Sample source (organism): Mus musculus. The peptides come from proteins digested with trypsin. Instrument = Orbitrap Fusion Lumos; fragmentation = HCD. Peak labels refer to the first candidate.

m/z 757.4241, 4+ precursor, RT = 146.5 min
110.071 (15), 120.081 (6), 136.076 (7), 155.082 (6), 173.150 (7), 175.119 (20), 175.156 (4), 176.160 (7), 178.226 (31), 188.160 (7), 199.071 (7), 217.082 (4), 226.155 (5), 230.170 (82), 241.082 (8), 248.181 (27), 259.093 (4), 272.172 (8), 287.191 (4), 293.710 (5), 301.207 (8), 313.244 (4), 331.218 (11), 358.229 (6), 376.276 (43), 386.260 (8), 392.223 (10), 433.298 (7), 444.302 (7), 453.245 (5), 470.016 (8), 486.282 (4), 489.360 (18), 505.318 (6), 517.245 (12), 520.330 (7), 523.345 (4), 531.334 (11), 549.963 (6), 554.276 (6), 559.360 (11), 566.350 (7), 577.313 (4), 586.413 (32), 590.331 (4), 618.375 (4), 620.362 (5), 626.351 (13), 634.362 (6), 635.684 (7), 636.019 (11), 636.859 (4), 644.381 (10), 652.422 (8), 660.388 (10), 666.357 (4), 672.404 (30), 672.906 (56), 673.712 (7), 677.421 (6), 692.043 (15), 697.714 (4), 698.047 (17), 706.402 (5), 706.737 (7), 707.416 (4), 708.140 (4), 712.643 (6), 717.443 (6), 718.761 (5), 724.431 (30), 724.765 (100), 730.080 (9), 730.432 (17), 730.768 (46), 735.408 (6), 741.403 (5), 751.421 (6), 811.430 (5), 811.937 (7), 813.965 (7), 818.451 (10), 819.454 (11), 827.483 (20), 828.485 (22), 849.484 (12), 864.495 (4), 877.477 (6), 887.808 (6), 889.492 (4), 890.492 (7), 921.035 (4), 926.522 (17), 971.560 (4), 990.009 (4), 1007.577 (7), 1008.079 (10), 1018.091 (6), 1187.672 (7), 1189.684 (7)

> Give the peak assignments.
y1 +K[TMT6plex] at 376.276, y2 +L at 489.360, y3 +P at 586.413, y3++ at 293.710, y5 +C[Carbamidomethyl]M at 877.477, b1 +[TMT6plex]-A at 301.207, b4 +PPA at 566.350, b7++ +PPK[TMT6plex] at 559.360, b9++ +PE at 672.404, b12++ +PGE at 813.965, b13++ +A at 849.484, b15++ +PG at 926.522, b14-NH3++ at 889.492, tag ion at 230.170

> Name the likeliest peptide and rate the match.
1. [TMT6plex]-APPAPPK[TMT6plex]PEPGEAPGVAQC[Carbamidomethyl]MPLK[TMT6plex] - almost certain, 99%